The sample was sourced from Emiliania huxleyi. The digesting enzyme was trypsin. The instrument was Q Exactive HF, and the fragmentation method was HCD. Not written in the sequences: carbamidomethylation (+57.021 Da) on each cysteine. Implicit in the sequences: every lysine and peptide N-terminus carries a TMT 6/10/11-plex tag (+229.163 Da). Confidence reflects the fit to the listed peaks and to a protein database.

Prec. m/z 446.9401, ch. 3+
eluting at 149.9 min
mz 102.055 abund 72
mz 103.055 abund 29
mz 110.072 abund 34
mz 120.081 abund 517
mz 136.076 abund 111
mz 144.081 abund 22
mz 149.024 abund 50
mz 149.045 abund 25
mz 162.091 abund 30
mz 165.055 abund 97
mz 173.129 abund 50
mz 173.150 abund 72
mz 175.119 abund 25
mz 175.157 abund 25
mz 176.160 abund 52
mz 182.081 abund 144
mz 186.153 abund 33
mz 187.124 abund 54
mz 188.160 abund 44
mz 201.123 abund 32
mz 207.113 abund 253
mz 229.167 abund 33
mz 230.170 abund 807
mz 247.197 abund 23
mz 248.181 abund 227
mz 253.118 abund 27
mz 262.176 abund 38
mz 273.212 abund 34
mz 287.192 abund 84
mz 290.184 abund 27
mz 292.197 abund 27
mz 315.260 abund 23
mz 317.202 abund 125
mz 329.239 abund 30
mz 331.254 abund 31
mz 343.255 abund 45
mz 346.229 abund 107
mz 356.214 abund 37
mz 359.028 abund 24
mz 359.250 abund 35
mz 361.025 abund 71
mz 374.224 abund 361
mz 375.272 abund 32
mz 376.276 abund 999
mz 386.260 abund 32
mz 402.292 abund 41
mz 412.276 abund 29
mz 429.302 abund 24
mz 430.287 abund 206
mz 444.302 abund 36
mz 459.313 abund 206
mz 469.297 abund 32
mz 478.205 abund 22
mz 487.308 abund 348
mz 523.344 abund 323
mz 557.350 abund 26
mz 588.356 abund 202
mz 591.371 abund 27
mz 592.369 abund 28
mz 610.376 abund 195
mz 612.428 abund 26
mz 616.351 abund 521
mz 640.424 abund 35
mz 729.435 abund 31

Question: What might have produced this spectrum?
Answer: GSLELSFK
Probability: 99%
Lower-ranked matches: n/a

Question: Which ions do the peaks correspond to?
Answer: 376.276 y1, 523.344 y2, 262.176 y2^2, 610.376 y3, 287.192 b1, 374.224 b2, 487.308 b3, 616.351 b4, 729.435 b5, 359.250 y1-NH3, 592.369 y3-H2O, 356.214 b2-H2O, 469.297 b3-H2O, 346.229 a2, 459.313 a3, 588.356 a4, 173.129 int(SL-CO), 201.123 int(SL), 102.055 E immonium, 120.081 F immonium, 230.170 cleaved tag